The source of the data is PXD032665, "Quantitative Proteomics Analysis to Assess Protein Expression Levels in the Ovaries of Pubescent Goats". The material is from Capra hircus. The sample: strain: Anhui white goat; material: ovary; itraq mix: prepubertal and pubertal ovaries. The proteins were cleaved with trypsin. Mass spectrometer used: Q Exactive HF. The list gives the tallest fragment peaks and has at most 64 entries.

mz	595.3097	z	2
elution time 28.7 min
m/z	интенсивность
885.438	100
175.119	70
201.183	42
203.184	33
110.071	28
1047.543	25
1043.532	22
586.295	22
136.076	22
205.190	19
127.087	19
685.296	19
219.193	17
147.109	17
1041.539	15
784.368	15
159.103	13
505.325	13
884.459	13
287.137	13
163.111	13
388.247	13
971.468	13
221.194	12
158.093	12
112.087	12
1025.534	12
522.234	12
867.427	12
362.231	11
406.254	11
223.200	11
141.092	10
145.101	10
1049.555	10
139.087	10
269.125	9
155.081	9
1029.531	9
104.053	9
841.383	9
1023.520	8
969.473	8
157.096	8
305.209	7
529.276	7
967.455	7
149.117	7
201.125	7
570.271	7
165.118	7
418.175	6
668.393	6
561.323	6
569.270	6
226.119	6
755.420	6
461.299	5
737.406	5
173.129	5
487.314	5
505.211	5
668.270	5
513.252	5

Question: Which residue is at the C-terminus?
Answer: R (arginine).

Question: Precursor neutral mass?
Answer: By the relation M = (m/z − 1.00728) × 2, M is 1188.605 Da.

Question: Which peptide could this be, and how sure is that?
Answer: [iTRAQ8plex]-TVYSMER [98%]

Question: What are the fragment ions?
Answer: imm. M 104.05, imm. R-NH3 112.09, imm. Y 136.08, y1-NH3 158.09, y1 175.12, y2-NH3 287.14, b1 406.25, y3-NH3 418.18, b2-H2O 487.31, y4-NH3 505.21, b2 505.33, y4 522.23, y5-NH3 668.27, b3 668.39, y5 685.30, b4-H2O 737.41, b4 755.42, y6 784.37

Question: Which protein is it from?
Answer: LIM domain and actin binding 1 (LIMA1, A0A452G7A1), residues 396 to 402 (shared; other genes: 1).

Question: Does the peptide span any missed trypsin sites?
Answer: Zero missed sites.

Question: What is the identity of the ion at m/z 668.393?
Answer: m/z 668.393 represents b3, namely the first 3 residues (TVY), charge 1+.